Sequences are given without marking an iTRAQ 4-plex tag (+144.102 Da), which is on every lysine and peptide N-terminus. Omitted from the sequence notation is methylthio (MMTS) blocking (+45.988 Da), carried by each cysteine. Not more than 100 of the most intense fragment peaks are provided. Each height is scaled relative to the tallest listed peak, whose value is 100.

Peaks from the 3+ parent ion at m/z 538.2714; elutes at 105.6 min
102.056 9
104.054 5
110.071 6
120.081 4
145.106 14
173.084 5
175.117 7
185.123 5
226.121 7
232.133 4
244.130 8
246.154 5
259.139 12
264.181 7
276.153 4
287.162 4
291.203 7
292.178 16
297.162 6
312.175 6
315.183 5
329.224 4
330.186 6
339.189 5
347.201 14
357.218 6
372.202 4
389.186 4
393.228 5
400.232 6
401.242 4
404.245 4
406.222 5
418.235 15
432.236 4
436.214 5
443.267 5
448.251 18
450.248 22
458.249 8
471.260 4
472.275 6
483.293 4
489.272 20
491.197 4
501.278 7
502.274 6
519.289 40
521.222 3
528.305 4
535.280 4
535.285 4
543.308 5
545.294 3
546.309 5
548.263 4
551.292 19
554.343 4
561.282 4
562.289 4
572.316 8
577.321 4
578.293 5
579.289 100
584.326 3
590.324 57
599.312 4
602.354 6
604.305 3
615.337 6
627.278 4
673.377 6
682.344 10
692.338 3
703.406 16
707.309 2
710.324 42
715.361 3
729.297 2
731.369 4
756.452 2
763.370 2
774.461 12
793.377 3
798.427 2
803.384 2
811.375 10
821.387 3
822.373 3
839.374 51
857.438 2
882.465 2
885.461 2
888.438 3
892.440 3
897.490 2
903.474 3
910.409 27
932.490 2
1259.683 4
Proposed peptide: FTGEMEALAATART (almost certain, 99%)
Modified residues: only the fixed ones
Formula: C66[13C]3H113N18[15N]O23S
Calculated monoisotopic mass: 1611.8048 Da
Precursor mass error: -7.7 ppm
Explained intensity: 60%
Backbone bonds with an ion: 11 of 13
Precursor neutral mass: 1611.792 Da
Assigned peaks: 347.201: y3, 448.251: y4, 519.289: y5, 590.324: y6, 703.406: y7, 903.474: y9, 292.178: b1, 393.228: b2, 450.248: b3, 579.289: b4, 710.324: b5, 839.374: b6, 910.409: b7, 102.056: y1-H2O, 259.139: y2-NH3, 501.278: y5-H2O, 572.316: y6-H2O, 432.236: b3-H2O, 561.282: b4-H2O, 264.181: a1, 551.292: a4, 811.375: a6, 226.121: int. AAT-H2O, 244.130: int. AAT, 400.232: int. ATAR, 104.054: imm M, 120.081: imm F

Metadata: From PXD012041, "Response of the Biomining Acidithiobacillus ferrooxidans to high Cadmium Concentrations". Material from Acidithiobacillus ferrooxidans ATCC 53993 was analysed. Experimental condition: strain: ATCC 53993; material: cells; itraq mix: control (114), adapted to 100 mM CdSO4 (115), 60 min shock in 75 mM CdSO4 (116). The peptides come from proteins digested with trypsin. For these measurements the instrument was TripleTOF 5600.